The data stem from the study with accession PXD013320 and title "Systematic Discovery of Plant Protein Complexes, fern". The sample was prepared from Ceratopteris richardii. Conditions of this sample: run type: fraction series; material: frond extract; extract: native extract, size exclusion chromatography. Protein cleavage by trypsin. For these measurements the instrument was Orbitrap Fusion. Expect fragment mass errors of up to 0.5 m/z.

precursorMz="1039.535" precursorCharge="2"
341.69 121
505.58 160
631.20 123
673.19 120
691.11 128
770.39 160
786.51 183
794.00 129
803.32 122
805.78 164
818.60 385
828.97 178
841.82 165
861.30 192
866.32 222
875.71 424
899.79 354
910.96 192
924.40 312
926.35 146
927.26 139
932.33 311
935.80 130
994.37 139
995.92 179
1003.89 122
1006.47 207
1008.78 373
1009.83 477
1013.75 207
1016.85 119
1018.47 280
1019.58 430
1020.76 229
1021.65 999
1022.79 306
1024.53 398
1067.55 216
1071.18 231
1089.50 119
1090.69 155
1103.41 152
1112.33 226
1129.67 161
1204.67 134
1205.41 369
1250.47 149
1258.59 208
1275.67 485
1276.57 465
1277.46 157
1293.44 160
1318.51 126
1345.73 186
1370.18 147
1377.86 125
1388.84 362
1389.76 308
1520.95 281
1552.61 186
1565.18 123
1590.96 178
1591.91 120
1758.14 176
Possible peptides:
1. VGQELYIADSALQMAALER | 90%
Intensity explained: 21% | Cleavages seen: 6 of 18 | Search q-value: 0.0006 | Protein: BURP domain-containing protein (KP509_36G049100, A0A8T2QCQ8) | Location: 174-192 | Neutral mass: 2077.055 Da | Residues the ladder does not order: V1-Y6, S10-L12, Q13-A15, A16-R19
Fragment assignments:
m/z 786.51: b7-NH3
m/z 803.32: b7
m/z 818.60: y7
m/z 1089.50: y10
m/z 1129.67: b11-H2O
m/z 1204.67: y11
m/z 1275.67: y12
m/z 1276.57: y12 isotope
m/z 1388.84: y13
m/z 1389.76: y13 isotope
m/z 1590.96: b15
m/z 1591.91: b15 isotope